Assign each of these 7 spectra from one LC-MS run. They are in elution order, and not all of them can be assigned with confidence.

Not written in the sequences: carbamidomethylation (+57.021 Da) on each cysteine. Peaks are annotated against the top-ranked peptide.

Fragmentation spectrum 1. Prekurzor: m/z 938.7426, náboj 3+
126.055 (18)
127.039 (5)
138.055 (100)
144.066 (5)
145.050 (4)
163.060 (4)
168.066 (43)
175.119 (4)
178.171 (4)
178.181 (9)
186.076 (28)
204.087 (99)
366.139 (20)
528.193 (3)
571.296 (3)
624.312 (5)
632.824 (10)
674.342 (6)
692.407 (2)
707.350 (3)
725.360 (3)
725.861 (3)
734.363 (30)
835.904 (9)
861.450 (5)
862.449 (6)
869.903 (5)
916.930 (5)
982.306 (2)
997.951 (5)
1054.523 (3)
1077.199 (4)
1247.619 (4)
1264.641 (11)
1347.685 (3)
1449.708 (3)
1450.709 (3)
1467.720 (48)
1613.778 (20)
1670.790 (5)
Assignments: {"y1 +R": 175.119, "y5": 571.296, "HexNAc fragment": 138.055, "HexNAc fragment": 144.066, "HexNAc-2H2O": 168.066, "HexNAc-H2O": 186.076, "HexNAc": 204.087, "HexHexNAc": 366.139, "Hex2HexNAc": 528.193, "Y0(2+)": 632.824, "Y1(2+)": 734.363, "Y2(2+)": 835.904, "Y3(2+)": 916.930, "Y4(2+)": 997.951, "Y0": 1264.641, "Y1": 1467.720, "Y1+Fuc": 1613.778, "Y2": 1670.790}
Shortlist:
#1 SLLHNETSAHR carrying about 1550 Da of N-glycan of unsettled composition (prob. 90%)
Neutral mass: 2813.206 Da

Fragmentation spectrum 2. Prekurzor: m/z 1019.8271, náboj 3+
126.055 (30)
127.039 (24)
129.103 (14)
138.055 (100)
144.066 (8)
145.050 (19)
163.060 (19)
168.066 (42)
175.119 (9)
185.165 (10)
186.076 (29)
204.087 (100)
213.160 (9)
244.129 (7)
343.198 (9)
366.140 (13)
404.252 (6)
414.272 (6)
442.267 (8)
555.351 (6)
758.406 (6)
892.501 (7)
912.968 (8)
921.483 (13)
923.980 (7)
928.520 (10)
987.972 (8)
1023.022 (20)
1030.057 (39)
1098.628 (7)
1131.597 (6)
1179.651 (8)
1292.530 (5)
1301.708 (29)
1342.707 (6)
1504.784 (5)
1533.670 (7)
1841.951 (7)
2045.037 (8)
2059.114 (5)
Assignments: no assignments
Shortlist: unknown
Neutral mass: 3056.459 Da

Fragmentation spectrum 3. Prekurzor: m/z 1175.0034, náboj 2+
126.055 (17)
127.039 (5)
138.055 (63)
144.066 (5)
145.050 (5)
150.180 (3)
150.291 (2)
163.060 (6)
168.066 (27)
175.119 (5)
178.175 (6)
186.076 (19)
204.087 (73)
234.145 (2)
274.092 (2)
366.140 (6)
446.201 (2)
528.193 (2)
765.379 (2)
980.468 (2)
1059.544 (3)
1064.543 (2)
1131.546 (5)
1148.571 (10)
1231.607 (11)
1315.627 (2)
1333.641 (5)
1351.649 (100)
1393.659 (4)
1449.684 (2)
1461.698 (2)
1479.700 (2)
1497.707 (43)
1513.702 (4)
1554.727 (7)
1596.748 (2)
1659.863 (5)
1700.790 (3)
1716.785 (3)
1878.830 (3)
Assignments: no assignments
Shortlist: no peptide assigned
Neutral mass: 2347.992 Da

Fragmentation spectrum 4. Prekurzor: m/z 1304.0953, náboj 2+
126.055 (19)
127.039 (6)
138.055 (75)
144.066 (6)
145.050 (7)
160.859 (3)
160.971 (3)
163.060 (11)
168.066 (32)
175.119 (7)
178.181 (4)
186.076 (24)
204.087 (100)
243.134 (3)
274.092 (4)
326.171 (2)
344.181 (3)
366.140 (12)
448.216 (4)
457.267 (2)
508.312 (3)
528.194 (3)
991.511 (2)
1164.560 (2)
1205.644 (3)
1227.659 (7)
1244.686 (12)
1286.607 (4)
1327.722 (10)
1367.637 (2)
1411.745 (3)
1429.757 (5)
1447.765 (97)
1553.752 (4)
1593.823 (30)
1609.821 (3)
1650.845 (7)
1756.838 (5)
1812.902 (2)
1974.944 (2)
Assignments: {"y1 +R": 175.119, "y4 +GTD": 448.216, "b2 +IE": 243.134, "b3 +T": 344.181, "b4 +I": 457.267, "b3-18": 326.171, "HexNAc fragment": 138.055, "HexNAc fragment": 144.066, "HexNAc-2H2O": 168.066, "HexNAc-H2O": 186.076, "HexNAc": 204.087, "HexHexNAc": 366.140, "Hex2HexNAc": 528.194, "Y0": 1244.686, "Y1": 1447.765, "Y1+Fuc": 1593.823, "Y2": 1650.845, "Y3": 1812.902, "Y4": 1974.944}
Shortlist:
#1 IETILLN(HexNAc2Hex5Fuc1)GTDR (prob. 90%)
Modifications: an N-glycan of composition HexNAc2Hex5Fuc1 on N7; Neutral mass: 2606.176 Da

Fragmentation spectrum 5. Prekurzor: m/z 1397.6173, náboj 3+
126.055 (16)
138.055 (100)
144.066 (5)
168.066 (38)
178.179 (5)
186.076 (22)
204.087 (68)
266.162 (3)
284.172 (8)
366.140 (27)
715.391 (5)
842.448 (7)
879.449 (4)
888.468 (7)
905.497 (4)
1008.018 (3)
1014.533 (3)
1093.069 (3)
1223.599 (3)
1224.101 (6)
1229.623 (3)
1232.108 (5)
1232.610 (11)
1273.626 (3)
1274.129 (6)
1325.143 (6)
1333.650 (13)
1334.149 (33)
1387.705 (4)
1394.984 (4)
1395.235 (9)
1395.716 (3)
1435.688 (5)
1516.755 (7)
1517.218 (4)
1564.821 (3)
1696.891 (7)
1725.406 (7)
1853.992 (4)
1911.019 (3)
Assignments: no assignments
Shortlist: unassigned
Neutral mass: 4189.830 Da

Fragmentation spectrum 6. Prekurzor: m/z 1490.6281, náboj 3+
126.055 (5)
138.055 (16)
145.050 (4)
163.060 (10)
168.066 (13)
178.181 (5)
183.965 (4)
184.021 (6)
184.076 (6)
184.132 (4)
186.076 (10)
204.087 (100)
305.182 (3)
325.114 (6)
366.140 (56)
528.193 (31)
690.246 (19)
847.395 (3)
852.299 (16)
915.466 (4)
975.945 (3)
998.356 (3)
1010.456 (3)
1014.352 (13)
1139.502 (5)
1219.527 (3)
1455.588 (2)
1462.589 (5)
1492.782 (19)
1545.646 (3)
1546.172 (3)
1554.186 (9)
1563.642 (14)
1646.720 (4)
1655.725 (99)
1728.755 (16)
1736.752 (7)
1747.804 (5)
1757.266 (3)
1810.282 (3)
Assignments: {"y3 +SAK": 305.182, "y8": 915.466, "b8": 847.395, "b9 +Y": 1010.456, "b10 +E": 1139.502, "b12 +CY": 1462.589, "b13 +T": 1563.642, "b13-18": 1545.646, "HexNAc fragment": 138.055, "HexNAc-2H2O": 168.066, "HexNAc-H2O": 186.076, "HexNAc": 204.087, "HexHexNAc": 366.140, "Hex2HexNAc": 528.193, "Y0(2+)": 1554.186, "Y1(2+)": 1655.725, "Y1+Fuc(2+)": 1728.755, "Y2(2+)": 1757.266}
Shortlist:
#1 LQAQDSGFYECYTPSTDTQYLGNYSAK carrying about 1363 Da of N-glycan of unsettled composition (prob. 90%)
Neutral mass: 4468.862 Da

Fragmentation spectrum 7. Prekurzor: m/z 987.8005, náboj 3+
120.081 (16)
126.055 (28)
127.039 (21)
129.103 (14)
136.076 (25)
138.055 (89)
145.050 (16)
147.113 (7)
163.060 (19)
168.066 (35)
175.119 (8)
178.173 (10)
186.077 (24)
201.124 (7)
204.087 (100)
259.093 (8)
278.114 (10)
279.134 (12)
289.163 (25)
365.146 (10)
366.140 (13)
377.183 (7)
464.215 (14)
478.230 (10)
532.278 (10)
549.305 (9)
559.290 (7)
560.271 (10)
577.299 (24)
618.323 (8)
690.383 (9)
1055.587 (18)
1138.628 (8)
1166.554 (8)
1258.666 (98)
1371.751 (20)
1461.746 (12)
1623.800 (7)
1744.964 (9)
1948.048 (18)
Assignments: {"y1 +R": 175.119, "y2 +N": 289.163, "y5 +TLD": 618.323, "y9": 1055.587, "b2 +LS": 201.124, "b4 +YN": 478.230, "b5 +V": 577.299, "b6 +I": 690.383, "b5-18": 559.290, "b5-17": 560.271, "a5": 549.305, "HexNAc fragment": 138.055, "HexNAc-2H2O": 168.066, "HexNAc-H2O": 186.077, "HexNAc": 204.087, "HexHexNAc": 366.140, "Y0": 1744.964, "Y1": 1948.048, "int(YN)": 278.114, "int(SYN)": 365.146, "int(YNV)": 377.183, "int(SYNV)": 464.215, "immonium Y": 136.076}
Shortlist:
#1 LSYNVIPLNLTLDNR carrying about 1216 Da of N-glycan of unsettled composition (prob. 90%)
Neutral mass: 2960.380 Da

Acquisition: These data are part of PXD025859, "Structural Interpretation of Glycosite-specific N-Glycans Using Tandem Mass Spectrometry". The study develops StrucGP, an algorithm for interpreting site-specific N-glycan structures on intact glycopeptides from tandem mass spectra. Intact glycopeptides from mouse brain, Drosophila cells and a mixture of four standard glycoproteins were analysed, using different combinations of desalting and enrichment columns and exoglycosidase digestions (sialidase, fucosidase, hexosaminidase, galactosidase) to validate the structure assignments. Proteins reduced (DTT), alkylated (iodoacetamide), trypsin digested twice, desalted on C18/HLB; intact glycopeptides enriched by Oasis MAX and/or ZIC-HILIC in different orders; some treated with exoglycosidases; LC-MS/MS on Orbitrap Fusion Lumos with stepped collision energy. Conditions of this sample: organism: Mus musculus; material: brain; treatment: hexosaminidase. enzyme=trypsin. Acquired on Orbitrap Fusion Lumos with HCD.